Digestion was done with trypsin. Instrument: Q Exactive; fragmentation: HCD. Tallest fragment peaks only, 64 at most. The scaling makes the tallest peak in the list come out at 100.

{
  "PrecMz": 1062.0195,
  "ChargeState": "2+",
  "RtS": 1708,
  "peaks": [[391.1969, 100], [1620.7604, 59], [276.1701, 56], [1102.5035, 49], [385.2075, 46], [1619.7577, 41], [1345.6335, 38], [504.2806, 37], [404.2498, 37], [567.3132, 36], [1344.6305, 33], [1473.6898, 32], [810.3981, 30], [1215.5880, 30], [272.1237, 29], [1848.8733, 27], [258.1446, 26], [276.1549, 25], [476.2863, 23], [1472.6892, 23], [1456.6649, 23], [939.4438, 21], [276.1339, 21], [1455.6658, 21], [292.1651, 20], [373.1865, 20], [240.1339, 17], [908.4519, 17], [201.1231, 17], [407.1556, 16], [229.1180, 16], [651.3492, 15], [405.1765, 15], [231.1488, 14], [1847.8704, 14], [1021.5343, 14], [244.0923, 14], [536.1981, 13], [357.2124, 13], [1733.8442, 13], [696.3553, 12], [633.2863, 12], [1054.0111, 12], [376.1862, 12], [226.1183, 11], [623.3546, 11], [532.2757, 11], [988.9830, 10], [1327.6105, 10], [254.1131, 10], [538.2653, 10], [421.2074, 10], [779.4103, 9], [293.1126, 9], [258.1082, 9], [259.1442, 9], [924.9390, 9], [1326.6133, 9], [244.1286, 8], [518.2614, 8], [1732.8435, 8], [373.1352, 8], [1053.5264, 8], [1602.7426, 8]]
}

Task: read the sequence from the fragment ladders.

From precursor m/z 1062.0195 and charge 2+, the neutral mass comes to 2122.024 Da.

Stepping through the y ions from the C-terminus, beginning from water plus a proton (19.018):
y2 276.1549: +257.1371 = maybe E + K, or R + T; order not shown
y3 404.2498: +128.0949 = K
y4 567.3132: +163.0634 = Y
y5 696.3553: +129.0421 = E
y6 810.3981: +114.0428 = N
y7 939.4438: +129.0457 = E
y8 1102.5035: +163.0597 = Y
y9 1215.5880: +113.0845 = L/I
y10 1344.6305: +129.0425 = E
y11 1472.6892: +128.0587 = Q
y12 1619.7577: +147.0685 = F
y13 1732.8435: +113.0858 = L/I
Interval from the last y ion to the full peptide (MH+): 390.19 = a gap, not read here

From a start of one proton (1.007), the b ions read from the N-terminal end:
b2 276.1701: +275.1628 = maybe F + K; order not shown
b3 391.1969: +115.0268 = D
b4 504.2806: +113.0837 = L/I
b5 651.3492: +147.0686 = F
b6 779.4103: +128.0611 = Q
b7 908.4519: +129.0416 = E
b8 1021.5343: +113.0824 = L/I
b 1847.8704: +826.3361 = a gap, not read here
MH+ less water exceeds the last b ion by 257.15, corresponding to maybe E + K, or R + T; order not shown

From these steps alone: [gap 275.1628]DLFQELYENEYK[gap 257.1371]. Read L as L or I.

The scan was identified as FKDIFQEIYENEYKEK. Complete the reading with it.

FK accounts for the 275.1628 gap (calc. 275.163).
EK accounts for the 257.1371 gap (calc. 257.138).
Calculated mass 2122.026 Da; observed 2122.024 Da.

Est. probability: 0.99
Ions assigned: {"276.1549": "y2", "404.2498": "y3", "567.3132": "y4", "696.3553": "y5", "810.3981": "y6", "939.4438": "y7", "1102.5035": "y8", "1215.5880": "y9", "1344.6305": "y10", "1472.6892": "y11", "1619.7577": "y12", "1732.8435": "y13", "276.1701": "b2", "391.1969": "b3", "504.2806": "b4", "651.3492": "b5", "779.4103": "b6", "908.4519": "b7", "1021.5343": "b8", "1847.8704": "b14", "258.1446": "y2-H2O", "1326.6133": "y10-H2O", "1327.6105": "y10-NH3", "1455.6658": "y11-NH3", "1602.7426": "y12-NH3", "259.1442": "b2-NH3", "373.1865": "b3-H2O", "476.2863": "a4", "623.3546": "a5", "201.1231": "internal-DI-CO", "229.1180": "internal-DI", "244.0923": "internal-EN", "244.1286": "internal-KD", "258.1082": "internal-QE", "276.1339": "internal-FQ", "292.1651": "internal-YK", "293.1126": "internal-YE", "357.2124": "internal-KDI", "373.1352": "internal-ENE", "376.1862": "internal-DIF", "405.1765": "internal-FQE", "407.1556": "internal-YEN", "421.2074": "internal-EYK", "518.2614": "internal-IFQE", "536.1981": "internal-YENE", "1345.6335": "y10 13C", "1456.6649": "y11-NH3 13C", "1473.6898": "y11 13C", "1620.7604": "y12 13C", "1733.8442": "y13 13C", "1848.8733": "b14 13C"}